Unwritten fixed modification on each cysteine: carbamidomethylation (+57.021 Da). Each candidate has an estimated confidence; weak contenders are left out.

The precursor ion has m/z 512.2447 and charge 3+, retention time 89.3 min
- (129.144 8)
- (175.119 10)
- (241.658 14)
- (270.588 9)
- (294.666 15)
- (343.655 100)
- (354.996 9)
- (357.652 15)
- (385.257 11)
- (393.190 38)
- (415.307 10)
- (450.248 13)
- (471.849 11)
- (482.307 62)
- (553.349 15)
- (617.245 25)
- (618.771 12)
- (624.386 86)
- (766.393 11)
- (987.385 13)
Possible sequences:
#1 [-17.0265]-QRS[+79.9663]LS[+79.9663]PVAAPPLR (almost certain, 99%)
Elemental formula: C61H105N19O23P2 | Calculated monoisotopic mass: 1533.7106 Da | Intensity explained: 52% | Bonds covered: 5 of 12 | Protein match: Putative RNA-binding protein 15B (RBM15B, Q8NDT2) | Protein's organism: Homo sapiens | Measured neutral mass: 1533.712 Da | Order taken from the database: Q1-V7, P11-L12
Interpreted peaks:
m/z 175.12: y1
m/z 241.66: y4(2+)
m/z 357.65: b6-98(2+)
m/z 385.26: y3
m/z 450.25: b4-98
m/z 482.31: y4
m/z 553.35: y5
m/z 617.25: b5-98
m/z 624.39: y6

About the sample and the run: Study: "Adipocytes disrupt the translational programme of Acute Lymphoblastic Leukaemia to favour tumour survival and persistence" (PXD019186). The sample derives from Homo sapiens. Experimental condition: strain: Nalm-6; material: leukaemia cells isolated from co-culture; health: acute lymphoblastic leukaemia; medium: RPMI 1640 with 10% FBS; extract: phosphopeptides (TiO2 enrichment). Protease used: trypsin. Measured on Q Exactive.